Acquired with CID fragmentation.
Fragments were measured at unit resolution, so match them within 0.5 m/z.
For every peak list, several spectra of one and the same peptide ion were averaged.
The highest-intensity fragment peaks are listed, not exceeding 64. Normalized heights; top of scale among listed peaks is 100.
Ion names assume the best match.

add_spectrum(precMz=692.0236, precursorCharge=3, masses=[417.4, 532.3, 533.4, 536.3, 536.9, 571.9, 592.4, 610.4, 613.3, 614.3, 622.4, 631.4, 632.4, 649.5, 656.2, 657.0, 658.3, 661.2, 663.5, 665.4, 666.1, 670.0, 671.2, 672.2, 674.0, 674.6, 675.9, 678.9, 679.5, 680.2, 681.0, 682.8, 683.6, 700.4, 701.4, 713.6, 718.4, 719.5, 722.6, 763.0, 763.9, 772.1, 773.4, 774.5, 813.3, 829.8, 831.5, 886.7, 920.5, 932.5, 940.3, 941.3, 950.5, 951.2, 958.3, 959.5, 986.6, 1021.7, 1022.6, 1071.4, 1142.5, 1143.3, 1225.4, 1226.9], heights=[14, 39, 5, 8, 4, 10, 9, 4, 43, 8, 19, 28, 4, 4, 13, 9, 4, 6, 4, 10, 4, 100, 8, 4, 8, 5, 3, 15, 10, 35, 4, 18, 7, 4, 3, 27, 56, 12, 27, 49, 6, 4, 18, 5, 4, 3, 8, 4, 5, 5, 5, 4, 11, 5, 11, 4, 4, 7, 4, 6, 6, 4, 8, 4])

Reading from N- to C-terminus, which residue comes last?
The residue is arginine (R).

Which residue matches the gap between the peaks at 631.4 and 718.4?
Difference 87.0, in line with serine (S) (residue mass 87.0).

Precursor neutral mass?
First m/z − 1.00728, then × 3: 2073.049 Da.

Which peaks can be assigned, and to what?
417.4  y3
532.3  y4
533.4  y4 isotope
536.3  b10(2+)
571.9  b11(2+)
613.3  b12-H2O(2+) or y5-H2O
622.4  b12(2+)
631.4  y5
632.4  y5 isotope
658.3  b6
670.0  b13-H2O(2+)
678.9  b13(2+)
713.6  b14-H2O(2+)
718.4  y6
719.5  y6 isotope
722.6  b14(2+)
763.0  b15-H2O(2+)
772.1  b15(2+)
831.5  y7
932.5  y8
950.5  b18(2+)

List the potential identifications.
FPADQVNSVIATLSVDNQR - secure, 99%